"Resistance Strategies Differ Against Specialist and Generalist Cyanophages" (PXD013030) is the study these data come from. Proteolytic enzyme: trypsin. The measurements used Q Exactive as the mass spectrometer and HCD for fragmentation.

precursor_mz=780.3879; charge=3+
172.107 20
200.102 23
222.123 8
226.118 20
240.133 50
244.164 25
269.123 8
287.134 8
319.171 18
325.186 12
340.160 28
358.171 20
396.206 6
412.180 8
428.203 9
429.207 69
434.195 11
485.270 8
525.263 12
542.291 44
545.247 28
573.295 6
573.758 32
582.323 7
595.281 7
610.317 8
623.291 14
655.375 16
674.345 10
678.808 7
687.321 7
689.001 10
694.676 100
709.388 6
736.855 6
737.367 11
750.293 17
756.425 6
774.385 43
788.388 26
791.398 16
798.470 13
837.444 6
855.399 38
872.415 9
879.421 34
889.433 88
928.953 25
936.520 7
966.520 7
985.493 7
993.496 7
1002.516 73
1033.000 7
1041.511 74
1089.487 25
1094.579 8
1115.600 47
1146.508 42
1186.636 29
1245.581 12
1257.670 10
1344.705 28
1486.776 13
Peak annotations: 319.171: y3 +GSR | 434.195: y4 +D | 750.293: y7 +SND | 1089.487: y10 +PGK(+57.02) | 545.247: y10++ | 1146.508: y11 +G | 573.758: y11++ | 1245.581: y12 +V | 623.291: y12++ | 687.321: y13++ +Q | 736.855: y14++ +V | 879.421: y17++ +GEV | 928.953: y18++ +V | 1041.511: y20++ +PQ | 694.676: y20+++ | 582.323: b5 | 966.520: b9 | 1094.579: b10 +Q | 678.808: y13-NH3++ | 1033.000: y20-NH3++ | 240.133: b2-H2O | 774.385: precursor-H2O+++ | 325.186: int(PQV) | 610.317: int(PQVGEV)
Peptide call: EKPQVGEVVQVGPGK(+57.02)SNDDGSR
Confidence: 70%
Other contenders: none